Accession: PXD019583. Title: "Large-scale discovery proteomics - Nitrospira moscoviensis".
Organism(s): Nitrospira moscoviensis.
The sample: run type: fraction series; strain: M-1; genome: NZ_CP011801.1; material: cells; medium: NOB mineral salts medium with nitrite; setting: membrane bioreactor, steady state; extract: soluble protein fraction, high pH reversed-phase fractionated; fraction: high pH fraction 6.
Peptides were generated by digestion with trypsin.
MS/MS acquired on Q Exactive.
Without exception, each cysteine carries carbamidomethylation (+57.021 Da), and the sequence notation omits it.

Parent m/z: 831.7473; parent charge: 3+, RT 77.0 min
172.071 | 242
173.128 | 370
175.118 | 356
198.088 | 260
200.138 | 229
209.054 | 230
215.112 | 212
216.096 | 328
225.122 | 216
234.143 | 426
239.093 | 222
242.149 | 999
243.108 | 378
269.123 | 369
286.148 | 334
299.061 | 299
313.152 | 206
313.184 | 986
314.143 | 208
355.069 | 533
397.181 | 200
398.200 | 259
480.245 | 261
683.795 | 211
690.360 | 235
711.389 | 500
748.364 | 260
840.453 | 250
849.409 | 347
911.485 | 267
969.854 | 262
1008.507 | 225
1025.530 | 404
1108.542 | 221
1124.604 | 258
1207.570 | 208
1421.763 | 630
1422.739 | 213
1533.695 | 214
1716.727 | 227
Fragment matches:
y2: 234.143
y8: 840.453
y9: 911.485
y10: 1025.530
y11: 1124.604
y14: 1421.763
y14++: 711.389
b2: 242.149
b3: 313.184
y10-NH3: 1008.507
b2-NH3: 225.122
int NAG: 243.108
Candidate peptides:
  LQALNGDGGMDPSLVNAGHALDLSK (fairly high, 90%)
PTMs: none
Theoretical neutral mass: 2492.2329 Da
Precursor error: -5.2 ppm
Intensity explained: 42%
Bond coverage: 8 of 24
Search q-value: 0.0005
Neutral mass: 2492.220 Da
Order not fixed by the main ion series: L1-Q2, L4-D11, P12-L14, G18-L23, S24-K25